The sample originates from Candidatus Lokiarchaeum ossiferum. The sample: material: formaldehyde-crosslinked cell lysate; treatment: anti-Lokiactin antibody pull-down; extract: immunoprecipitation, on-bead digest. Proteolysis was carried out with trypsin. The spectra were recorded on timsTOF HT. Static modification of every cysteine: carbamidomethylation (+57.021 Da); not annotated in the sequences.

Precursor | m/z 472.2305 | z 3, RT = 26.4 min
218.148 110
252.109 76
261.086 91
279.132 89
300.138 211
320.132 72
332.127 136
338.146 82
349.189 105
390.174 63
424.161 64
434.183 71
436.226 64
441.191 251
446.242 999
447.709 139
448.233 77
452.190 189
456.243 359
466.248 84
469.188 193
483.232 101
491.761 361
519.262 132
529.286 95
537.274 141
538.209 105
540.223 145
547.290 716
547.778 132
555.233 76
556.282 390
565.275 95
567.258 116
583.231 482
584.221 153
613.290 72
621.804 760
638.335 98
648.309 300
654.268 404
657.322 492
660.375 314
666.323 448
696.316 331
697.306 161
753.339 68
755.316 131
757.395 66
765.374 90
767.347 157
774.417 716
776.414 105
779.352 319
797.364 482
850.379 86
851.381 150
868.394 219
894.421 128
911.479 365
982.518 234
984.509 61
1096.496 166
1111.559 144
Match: TAMEAHNITPMAK, probability 0.99
Modified residues: none; Molecular formula: C59H99N17O19S2; Calculated monoisotopic mass: 1413.6745 Da; Matched intensity: 59%; Protein: 3-ketoacyl-CoA thiolase (NEF87_001314, A0ABY6HRC0); Taxon: Candidatus Lokiarchaeum; Measured neutral mass: 1413.670 Da
Labelled peaks:
  218.148 y2
  349.189 y3
  446.242 y4
  547.290 y5
  660.375 y6
  774.417 y7
  911.479 y8
  456.243 y8++
  982.518 y9
  491.761 y9++
  1111.559 y10
  556.282 y10++
  621.804 y11++
  657.322 y12++
  755.316 b7
  868.394 b8
  529.286 y5-H2O
  757.395 y7-NH3
  547.778 y10-NH3++
  613.290 y11-NH3++
  648.309 y12-H2O++
  850.379 b8-H2O
  851.381 b8-NH3
  252.109 internal HN
  300.138 internal PMA
  332.127 internal AME
  338.146 internal EAH
  452.190 internal EAHN
  469.188 internal MEAH